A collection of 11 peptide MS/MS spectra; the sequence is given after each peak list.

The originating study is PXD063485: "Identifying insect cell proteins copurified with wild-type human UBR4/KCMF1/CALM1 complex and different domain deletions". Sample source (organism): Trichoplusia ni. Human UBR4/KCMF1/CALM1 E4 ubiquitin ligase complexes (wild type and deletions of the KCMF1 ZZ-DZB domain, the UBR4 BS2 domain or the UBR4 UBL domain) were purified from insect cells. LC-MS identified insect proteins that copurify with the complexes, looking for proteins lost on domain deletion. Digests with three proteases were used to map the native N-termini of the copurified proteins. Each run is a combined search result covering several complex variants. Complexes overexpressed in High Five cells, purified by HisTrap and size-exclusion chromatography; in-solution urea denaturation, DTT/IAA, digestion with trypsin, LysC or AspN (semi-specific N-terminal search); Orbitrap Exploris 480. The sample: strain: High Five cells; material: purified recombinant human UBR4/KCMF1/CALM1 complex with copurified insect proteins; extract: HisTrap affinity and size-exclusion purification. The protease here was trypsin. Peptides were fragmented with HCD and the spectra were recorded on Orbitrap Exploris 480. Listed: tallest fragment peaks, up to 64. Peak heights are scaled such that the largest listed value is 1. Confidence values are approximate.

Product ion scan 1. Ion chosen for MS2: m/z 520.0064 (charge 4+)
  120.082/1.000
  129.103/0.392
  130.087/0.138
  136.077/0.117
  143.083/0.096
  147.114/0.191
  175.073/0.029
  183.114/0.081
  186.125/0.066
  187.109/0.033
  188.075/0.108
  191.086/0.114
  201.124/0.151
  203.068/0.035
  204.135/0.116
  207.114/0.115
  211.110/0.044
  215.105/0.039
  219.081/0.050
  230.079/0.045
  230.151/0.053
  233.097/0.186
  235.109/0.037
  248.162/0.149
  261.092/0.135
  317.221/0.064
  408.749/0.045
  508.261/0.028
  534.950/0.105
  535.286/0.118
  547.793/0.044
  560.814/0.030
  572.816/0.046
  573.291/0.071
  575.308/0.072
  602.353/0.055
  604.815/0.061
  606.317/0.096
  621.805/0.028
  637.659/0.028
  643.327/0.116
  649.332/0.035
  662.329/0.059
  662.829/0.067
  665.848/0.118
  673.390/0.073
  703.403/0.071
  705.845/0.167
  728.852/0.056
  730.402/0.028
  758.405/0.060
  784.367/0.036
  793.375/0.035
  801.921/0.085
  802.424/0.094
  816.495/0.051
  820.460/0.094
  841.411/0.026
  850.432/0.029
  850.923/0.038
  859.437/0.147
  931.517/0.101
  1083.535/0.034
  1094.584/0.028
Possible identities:
  MEVDSGKGEGFRPYYITK, 0.99
Annotation:
147.11 y1
248.16 y2
572.82 y9^2
665.85 y11^2
758.41 y13^2
801.92 y14^2
534.95 y14^3
859.44 y15^2
573.29 y15^3
606.32 y16^3
649.33 y17^3
261.09 b2
129.10 y1-18
130.09 y1-17
230.15 y2-18
850.43 y15-18^2
850.92 y15-17^2
233.10 a2
175.07 DS-28 internal
186.13 GK internal
187.11 VD-28 internal
203.07 DS internal
215.11 VD internal
120.08 F immonium
136.08 Y immonium
535.29 y14^3 iso1
802.42 y14^2 iso1

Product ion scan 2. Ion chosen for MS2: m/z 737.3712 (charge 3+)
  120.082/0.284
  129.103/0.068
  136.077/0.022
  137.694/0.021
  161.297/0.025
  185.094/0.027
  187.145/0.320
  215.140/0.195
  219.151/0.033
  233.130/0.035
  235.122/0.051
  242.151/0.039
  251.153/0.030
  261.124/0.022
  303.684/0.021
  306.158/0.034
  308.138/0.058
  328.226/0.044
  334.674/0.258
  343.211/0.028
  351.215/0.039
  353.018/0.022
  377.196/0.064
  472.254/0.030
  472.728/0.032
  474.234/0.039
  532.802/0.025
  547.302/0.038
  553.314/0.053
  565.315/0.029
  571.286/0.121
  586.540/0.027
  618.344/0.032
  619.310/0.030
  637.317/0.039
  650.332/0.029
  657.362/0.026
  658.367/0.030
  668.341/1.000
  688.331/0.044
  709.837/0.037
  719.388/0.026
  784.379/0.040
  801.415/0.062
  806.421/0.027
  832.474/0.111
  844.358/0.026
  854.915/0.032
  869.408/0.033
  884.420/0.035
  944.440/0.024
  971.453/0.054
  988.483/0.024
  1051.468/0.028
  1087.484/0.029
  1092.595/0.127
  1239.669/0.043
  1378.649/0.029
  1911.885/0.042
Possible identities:
  TLLQPHAAPYFSTDPPRSPD, 0.90
Annotation:
474.23 y4
571.29 y5
668.34 y6
334.67 y6^2
884.42 y8
971.45 y9
1378.65 y12
215.14 b2
328.23 b3
832.47 b8
1092.60 b10
1239.67 b11
650.33 y6-18
869.41 y16-17^2
187.15 a2
185.09 SP internal
233.13 PY-28 internal
235.12 PH internal
242.15 LQ internal
261.12 PY internal
306.16 PHA internal
351.22 PPR internal
377.20 PHAA internal
637.32 PHAAPY internal
120.08 F immonium
136.08 Y immonium

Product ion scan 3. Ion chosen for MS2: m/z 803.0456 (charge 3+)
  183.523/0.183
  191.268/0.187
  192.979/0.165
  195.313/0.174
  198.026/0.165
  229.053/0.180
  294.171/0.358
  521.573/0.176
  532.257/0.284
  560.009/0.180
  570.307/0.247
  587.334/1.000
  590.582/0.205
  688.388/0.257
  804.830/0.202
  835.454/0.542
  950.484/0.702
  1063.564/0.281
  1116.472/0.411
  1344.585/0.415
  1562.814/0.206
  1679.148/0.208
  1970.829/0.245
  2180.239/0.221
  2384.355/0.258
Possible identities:
  YRPDGPDGEEVEIDFTPPFAR, 0.90
Annotation:
587.33 y5
294.17 y5^2
688.39 y6
835.45 y7
950.48 y8
1063.56 y9
532.26 b4
1116.47 b10
1344.59 b12
570.31 y5-17

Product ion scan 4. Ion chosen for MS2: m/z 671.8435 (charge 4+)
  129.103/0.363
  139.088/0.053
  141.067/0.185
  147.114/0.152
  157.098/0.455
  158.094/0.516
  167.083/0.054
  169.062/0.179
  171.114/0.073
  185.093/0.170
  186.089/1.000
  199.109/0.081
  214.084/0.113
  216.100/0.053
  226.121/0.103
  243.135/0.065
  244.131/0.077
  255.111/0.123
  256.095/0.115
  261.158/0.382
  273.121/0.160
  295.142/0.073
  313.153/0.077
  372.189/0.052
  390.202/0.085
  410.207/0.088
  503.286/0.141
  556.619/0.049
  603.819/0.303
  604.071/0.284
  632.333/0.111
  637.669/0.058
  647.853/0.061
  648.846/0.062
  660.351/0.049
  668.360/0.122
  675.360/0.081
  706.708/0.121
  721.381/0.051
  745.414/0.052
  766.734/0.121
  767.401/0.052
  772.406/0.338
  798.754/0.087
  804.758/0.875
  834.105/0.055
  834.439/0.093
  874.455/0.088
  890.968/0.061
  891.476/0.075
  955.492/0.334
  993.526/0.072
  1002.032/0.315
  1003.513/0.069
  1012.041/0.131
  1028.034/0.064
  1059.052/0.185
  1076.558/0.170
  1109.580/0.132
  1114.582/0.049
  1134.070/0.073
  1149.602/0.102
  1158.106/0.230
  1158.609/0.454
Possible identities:
  NASPPTNPNIDRYKLEELEIENK, 0.99
Annotation:
147.11 y1
261.16 y2
390.20 y3
503.29 y4
632.33 y5
745.41 y6
874.46 y7
1002.03 y16^2
668.36 y16^3
1059.05 y17^2
1109.58 y18^2
1158.11 y19^2
772.41 y19^3
804.76 y20^3
603.82 y20^4
186.09 b2
273.12 b3
129.10 y1-18
244.13 y2-17
372.19 y3-18
993.53 y16-17^2
1149.60 y19-17^2
169.06 b2-17
255.11 b3-18
256.10 b3-17
158.09 a2
157.10 SP-28 internal
167.08 SP-18 internal
171.11 PT-28 internal
185.09 SP internal
199.11 PT internal
216.10 TN internal
243.14 LE internal
295.14 PTN-18 internal
313.15 PTN internal
410.21 PPTN internal
604.07 y20^4 iso1
1158.61 y19^2 iso1

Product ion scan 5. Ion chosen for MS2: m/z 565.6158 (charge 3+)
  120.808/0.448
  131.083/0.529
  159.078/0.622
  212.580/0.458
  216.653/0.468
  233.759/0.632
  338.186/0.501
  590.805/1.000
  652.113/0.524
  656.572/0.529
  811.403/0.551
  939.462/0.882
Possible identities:
  ASENIIQQSKEEYR, 0.90
Annotation:
338.19 y2
811.40 y6
939.46 y7
590.81 y9^2
159.08 b2
131.08 a2

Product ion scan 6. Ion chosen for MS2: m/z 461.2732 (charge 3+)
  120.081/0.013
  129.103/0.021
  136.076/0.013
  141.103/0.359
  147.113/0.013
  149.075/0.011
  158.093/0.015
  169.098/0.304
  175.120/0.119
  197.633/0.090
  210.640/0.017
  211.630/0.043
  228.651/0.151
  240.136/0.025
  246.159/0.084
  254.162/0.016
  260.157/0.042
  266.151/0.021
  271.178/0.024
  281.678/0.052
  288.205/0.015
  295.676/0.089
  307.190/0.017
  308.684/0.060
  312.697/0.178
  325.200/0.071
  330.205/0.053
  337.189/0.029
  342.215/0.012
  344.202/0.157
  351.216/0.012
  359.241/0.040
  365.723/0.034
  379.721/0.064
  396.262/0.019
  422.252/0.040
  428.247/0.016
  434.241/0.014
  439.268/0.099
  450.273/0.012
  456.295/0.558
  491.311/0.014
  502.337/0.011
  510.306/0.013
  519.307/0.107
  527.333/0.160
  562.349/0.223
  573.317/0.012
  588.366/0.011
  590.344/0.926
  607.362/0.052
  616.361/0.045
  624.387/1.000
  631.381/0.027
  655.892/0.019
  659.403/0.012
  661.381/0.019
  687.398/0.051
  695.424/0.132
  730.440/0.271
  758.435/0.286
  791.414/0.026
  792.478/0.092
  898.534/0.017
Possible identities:
  APRPPAPAPAPALR, 0.99
Annotation:
175.12 y1
288.21 y2
359.24 y3
456.30 y4
228.65 y4^2
527.33 y5
624.39 y6
312.70 y6^2
695.42 y7
792.48 y8
607.36 y12^2
655.89 y13^2
169.10 b2
325.20 b3
422.25 b4
211.63 b4^2
519.31 b5
260.16 b5^2
590.34 b6
295.68 b6^2
687.40 b7
344.20 b7^2
758.44 b8
379.72 b8^2
428.25 b9^2
158.09 y1-17
271.18 y2-17
342.22 y3-17
439.27 y4-17
510.31 y5-17
307.19 b3-18
573.32 b6-17
141.10 a2
491.31 a5
562.35 a6
659.40 a7
730.44 a8
240.14 APA internal
254.16 PR internal
266.15 PPA internal
337.19 PAPA internal
351.22 PRP internal
434.24 PPAPA internal
450.27 PAPAL internal
616.36 PRPPAP internal

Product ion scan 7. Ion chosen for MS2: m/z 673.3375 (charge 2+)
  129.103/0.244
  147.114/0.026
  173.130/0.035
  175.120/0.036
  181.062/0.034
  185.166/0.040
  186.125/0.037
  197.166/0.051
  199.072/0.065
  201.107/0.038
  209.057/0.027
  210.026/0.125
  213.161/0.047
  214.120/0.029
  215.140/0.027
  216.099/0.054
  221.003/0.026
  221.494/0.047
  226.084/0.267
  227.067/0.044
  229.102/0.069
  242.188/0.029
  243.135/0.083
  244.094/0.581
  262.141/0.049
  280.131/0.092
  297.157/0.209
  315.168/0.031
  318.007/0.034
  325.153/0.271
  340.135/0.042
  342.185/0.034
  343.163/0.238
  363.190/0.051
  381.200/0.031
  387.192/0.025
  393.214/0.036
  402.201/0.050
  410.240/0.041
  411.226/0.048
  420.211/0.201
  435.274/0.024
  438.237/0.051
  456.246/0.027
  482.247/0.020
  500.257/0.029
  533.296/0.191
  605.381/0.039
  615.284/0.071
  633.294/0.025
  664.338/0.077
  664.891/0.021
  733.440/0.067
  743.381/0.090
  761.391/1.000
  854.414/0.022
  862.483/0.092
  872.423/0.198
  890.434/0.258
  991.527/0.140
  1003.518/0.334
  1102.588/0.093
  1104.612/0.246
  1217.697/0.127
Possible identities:
  ENVLEPMLGTDK, 0.99
Annotation:
147.11 y1
262.14 y2
363.19 y3
420.21 y4
533.30 y5
664.34 y6
761.39 y7
381.20 y7^2
890.43 y8
1003.52 y9
1102.59 y10
244.09 b2
343.16 b3
456.25 b4
129.10 y1-18
402.20 y4-18
743.38 y7-18
872.42 y8-18
226.08 b2-18
227.07 b2-17
325.15 b3-18
438.24 b4-18
216.10 a2
315.17 a3
185.17 VL-28 internal
186.13 NV-28 internal
201.11 PM-28 internal
213.16 VL internal
214.12 NV internal
215.14 LE-28 internal
229.10 PM internal
243.14 LE internal
342.19 PML internal
387.19 LGTD internal
500.26 PMLGT internal
615.28 PMLGTD internal

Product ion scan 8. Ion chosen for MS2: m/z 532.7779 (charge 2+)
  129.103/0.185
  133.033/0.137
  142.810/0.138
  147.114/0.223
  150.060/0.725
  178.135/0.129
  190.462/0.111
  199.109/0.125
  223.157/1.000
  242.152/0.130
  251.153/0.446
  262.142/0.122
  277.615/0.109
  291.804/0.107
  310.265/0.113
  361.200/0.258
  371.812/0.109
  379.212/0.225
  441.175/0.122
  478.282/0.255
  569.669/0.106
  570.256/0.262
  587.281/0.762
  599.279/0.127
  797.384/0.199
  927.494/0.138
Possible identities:
  HIQVPNNDK, 0.99
Annotation:
147.11 y1
262.14 y2
587.28 y5
927.49 y8
251.15 b2
379.21 b3
478.28 b4
129.10 y1-18
570.26 y5-17
797.38 y7-17
361.20 b3-18
223.16 a2
242.15 IQ internal
441.18 PNND internal

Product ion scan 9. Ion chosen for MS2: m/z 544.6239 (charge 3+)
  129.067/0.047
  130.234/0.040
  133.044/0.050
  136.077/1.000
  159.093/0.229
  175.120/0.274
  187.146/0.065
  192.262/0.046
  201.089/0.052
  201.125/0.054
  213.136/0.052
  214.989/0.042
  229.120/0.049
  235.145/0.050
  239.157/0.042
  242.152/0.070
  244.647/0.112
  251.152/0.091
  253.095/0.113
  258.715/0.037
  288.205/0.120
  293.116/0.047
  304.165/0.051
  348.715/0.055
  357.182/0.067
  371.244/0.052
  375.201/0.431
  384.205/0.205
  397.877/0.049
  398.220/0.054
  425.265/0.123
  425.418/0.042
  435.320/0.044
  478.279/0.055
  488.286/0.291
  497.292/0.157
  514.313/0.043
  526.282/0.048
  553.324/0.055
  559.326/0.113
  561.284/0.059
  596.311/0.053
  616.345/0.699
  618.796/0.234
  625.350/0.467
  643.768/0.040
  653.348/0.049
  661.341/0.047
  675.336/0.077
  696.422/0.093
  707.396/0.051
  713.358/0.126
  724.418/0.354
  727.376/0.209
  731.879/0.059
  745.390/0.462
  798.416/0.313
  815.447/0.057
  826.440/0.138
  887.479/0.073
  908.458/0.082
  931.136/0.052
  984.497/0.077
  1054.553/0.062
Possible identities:
  VFHLQVYEGALAER, 0.99
Annotation:
175.12 y1
304.17 y2
375.20 y3
488.29 y4
244.65 y4^2
559.33 y5
616.35 y6
745.39 y7
908.46 y8
384.21 b3
497.29 b4
625.35 b5
724.42 b6
887.48 b7
727.38 y7-18
707.40 b6-17
696.42 a6
129.07 GA internal
201.09 AE internal
242.15 LQ internal
251.15 HL internal
293.12 YE internal
398.22 FHL internal
478.28 HLQV internal
526.28 FHLQ internal
136.08 Y immonium

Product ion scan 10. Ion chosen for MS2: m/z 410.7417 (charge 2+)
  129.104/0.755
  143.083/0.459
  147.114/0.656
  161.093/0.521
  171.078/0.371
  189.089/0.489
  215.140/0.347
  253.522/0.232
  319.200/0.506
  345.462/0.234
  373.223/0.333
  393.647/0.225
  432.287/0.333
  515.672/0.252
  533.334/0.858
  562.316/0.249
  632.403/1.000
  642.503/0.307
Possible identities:
  STVTITAK, 0.99
Annotation:
147.11 y1
319.20 y3
432.29 y4
533.33 y5
632.40 y6
189.09 b2
129.10 y1-18
171.08 b2-18
161.09 a2
215.14 TI internal

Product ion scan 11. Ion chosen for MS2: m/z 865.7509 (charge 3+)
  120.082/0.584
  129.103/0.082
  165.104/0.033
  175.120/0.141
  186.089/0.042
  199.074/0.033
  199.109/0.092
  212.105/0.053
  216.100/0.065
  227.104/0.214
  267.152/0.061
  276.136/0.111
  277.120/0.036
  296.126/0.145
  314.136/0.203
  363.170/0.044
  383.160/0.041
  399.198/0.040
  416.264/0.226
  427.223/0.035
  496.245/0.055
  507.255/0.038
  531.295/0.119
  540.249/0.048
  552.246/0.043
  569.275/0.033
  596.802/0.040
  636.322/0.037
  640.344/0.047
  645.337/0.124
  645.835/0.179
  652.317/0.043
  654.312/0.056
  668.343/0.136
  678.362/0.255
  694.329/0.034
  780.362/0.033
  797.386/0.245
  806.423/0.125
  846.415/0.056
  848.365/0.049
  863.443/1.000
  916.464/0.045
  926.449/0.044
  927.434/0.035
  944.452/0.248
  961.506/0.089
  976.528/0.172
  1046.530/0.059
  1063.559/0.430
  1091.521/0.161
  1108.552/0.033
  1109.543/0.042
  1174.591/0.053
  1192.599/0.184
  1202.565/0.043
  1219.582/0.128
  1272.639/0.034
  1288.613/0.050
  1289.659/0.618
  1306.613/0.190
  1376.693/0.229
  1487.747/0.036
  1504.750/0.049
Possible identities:
  KDGGPNVEFFQSPESLGQFDQIR, 0.99
Annotation:
175.12 y1
416.26 y3
531.30 y4
678.36 y5
806.42 y6
863.44 y7
976.53 y8
1063.56 y9
1192.60 y10
596.80 y10^2
1289.66 y11
645.34 y11^2
1376.69 y12
1504.75 y13
569.28 b6
668.34 b7
797.39 b8
399.20 b8^2
944.45 b9
1091.52 b10
1219.58 b11
1306.61 b12
846.42 y7-17
1046.53 y9-17
1174.59 y10-18
1272.64 y11-17
636.32 y11-18^2
227.10 b2-17
552.25 b6-17
276.14 b6-18^2
780.36 b8-17
926.45 b9-18
927.43 b9-17
1202.57 b11-17
1288.61 b12-18
640.34 a7
916.46 a9
186.09 GQ internal
212.11 PN internal
216.10 QS internal
277.12 EF internal
296.13 SPE-18 internal
314.14 SPE internal
363.17 FQS internal
427.22 PESL internal
120.08 F immonium
645.84 y11^2 iso1